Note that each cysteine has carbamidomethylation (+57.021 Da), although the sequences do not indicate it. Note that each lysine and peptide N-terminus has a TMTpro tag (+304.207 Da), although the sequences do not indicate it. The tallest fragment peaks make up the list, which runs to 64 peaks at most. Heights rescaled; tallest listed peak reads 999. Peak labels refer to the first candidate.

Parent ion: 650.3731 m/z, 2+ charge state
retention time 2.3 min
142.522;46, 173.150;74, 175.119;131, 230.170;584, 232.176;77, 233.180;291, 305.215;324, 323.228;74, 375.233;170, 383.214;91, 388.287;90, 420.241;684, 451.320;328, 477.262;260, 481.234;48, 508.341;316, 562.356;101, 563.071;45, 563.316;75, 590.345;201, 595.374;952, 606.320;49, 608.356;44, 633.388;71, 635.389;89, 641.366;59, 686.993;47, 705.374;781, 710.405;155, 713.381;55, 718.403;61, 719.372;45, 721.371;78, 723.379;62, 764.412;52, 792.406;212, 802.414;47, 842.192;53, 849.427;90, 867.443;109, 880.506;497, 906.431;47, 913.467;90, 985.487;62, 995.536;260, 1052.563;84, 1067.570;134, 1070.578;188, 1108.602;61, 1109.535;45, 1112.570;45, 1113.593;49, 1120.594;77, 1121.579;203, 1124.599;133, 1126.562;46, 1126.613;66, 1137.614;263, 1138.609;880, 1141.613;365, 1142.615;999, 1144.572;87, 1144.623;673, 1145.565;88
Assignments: [(451.320, "y_1 +K"), (508.341, "y_2 +G"), (595.374, "y_3 +S"), (710.405, "y_4 +D"), (880.506, "y_6 +GL"), (420.241, "b_1 +D"), (477.262, "b_2 +G"), (590.345, "b_3 +L"), (705.374, "b_4 +D"), (792.406, "b_5 +S"), (849.427, "b_6 +G"), (562.356, "a_3"), (764.412, "a_5"), (641.366, "parent-H2O++"), (305.215, "intact tag")]
Interpretation: DGLDSGK
How sure: 99%
Formula: C43[13C]14H96N10[15N]4O19
Theoretical neutral mass: 1298.7327 Da
Mass error: -0.8 ppm
Matched intensity: 40%
Backbone bonds with an ion: 6 of 6
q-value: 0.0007
Species: Homo sapiens
Peptide ends: one end was not made by the enzyme

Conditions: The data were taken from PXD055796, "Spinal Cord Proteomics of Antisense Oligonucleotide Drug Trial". The sample was sourced from Homo sapiens. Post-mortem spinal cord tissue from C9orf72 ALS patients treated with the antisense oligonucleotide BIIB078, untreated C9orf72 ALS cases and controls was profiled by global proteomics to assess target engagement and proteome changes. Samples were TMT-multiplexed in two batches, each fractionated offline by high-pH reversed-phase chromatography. Conditions of this sample: run type: fraction series; material: spinal cord tissue; extract: high-pH reversed-phase peptide fraction; fraction: 60. Enzyme used for proteolysis: trypsin. Acquisition: HCD on Orbitrap Astral.